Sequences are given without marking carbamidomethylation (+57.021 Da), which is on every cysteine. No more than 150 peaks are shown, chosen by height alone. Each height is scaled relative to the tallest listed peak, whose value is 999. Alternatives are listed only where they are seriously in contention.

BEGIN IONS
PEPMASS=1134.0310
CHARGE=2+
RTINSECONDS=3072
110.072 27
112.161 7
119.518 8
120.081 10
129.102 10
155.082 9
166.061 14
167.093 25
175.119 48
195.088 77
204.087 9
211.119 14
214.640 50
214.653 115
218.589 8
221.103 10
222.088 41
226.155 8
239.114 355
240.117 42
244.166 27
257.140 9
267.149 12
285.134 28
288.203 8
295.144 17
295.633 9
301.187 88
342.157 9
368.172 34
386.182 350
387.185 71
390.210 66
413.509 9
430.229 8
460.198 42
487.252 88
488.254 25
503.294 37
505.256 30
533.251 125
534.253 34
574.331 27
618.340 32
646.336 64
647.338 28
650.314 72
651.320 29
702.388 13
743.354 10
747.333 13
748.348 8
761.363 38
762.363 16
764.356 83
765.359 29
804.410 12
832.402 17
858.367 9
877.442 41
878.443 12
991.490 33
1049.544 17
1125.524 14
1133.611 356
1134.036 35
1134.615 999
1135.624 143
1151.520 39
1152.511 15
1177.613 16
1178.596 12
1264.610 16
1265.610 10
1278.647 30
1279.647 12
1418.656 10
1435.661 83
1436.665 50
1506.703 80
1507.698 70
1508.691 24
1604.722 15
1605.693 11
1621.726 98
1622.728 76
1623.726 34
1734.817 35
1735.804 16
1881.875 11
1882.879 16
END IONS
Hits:
1) THFFLN[Deamidated]AGNLCNLNYGEGPK: 99%
PTMs: deamidation on N6
Molecular formula: C101H147N27O31S
Calculated mass: 2266.0477 Da
Precursor mass error: -0.1 ppm
Matched intensity: 53%
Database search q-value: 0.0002
From protein: Sorting and assembly machinery component 50 homolog (SAMM50, Q9Y512)
Residues: 393-412
Neutral mass: 2266.047 Da
Order taken from the database: T1-H2, G8-N9, P19-K20
Peak annotations: 110.072 H immonium; 120.081 F immonium; 129.102 y1-H2O+; 155.082 int GP; 211.119 a2+; 221.103 b2-H2O+; 226.155 y2-H2O+; 239.114 b2+; 240.117 b2+ M+1; 244.166 y2+; 257.140 int HF-CO; 267.149 int FF-CO; 285.134 int HF; 295.144 int FF; 301.187 y3+; 368.172 b3-H2O+; 386.182 b3+; 387.185 b3+ M+1; 430.229 y4+; 487.252 y5+; 488.254 y5+ M+1; 505.256 a4+; 533.251 b4+; 534.253 b4+ M+1; 618.340 a5+; 646.336 b5+; 647.338 b5+ M+1; 650.314 y6+; 651.320 y6+ M+1; 743.354 b6-H2O+; 747.333 y7-NH3+; 761.363 b6+; 762.363 b6+ M+1; 764.356 y7+; 765.359 y7+ M+1; 832.402 b7+; 877.442 y8+; 878.443 y8+ M+1; 991.490 y9+; 1125.524 p-NH3++; 1134.036 p++; 1151.520 y10+; 1264.610 y11+; 1265.610 y11+ M+1; 1435.661 y13+; 1436.665 y13+ M+1; 1506.703 y14+; 1507.698 y14+ M+1; 1508.691 y14+ M+2; 1621.726 y15+; 1622.728 y15+ M+1; 1623.726 y15+ M+2; 1734.817 y16+; 1881.875 y17+; 1882.879 y17+ M+1

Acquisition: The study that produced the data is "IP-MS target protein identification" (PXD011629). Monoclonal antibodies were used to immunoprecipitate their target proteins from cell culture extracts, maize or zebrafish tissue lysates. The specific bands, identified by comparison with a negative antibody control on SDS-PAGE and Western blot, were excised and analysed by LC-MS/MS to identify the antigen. Protease for the digest: trypsin. Which fragmentation method? HCD.